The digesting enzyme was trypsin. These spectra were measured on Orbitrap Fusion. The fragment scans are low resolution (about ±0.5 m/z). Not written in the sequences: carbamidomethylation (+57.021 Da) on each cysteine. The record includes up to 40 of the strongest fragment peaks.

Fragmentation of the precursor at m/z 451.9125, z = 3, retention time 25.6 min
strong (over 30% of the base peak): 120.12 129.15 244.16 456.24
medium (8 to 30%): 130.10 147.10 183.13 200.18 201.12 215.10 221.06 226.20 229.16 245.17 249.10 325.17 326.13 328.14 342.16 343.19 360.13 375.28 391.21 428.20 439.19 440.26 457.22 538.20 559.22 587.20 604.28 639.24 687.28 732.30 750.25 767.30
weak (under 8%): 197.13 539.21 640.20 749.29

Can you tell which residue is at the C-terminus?
K (lysine).

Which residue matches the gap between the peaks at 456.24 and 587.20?
With a residue mass of 131.04, methionine (M) matches the gap of 130.96.

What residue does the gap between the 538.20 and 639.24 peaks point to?
The observed gap, 101.04, agrees with the residue mass of threonine (T), 101.05.

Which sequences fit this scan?
1. KVDLMQTFFPK, 0.99

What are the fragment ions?
y2+ 244.16; immonium F 120.12; b4+ 456.24; y1-H2O+ 129.15; y3+ 391.21; y5+ 639.24; y1+ 147.10; b5+ 587.20; b3+ 343.19; y4+ 538.20; b10++ or y10-H2O++ 604.28; b4+ M+1 457.22; b3-NH3+ 326.13; b3-H2O+ 325.17; a2+ 200.18; b4-NH3+ 439.19; y6+ 767.30; y6-H2O++ 375.28; y6-H2O+ 749.29; y5+ M+1 640.20; y4+ M+1 539.21

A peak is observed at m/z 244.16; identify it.
The identity of the m/z 244.16 peak is y2+: the last 2 residues (PK), charge 1+.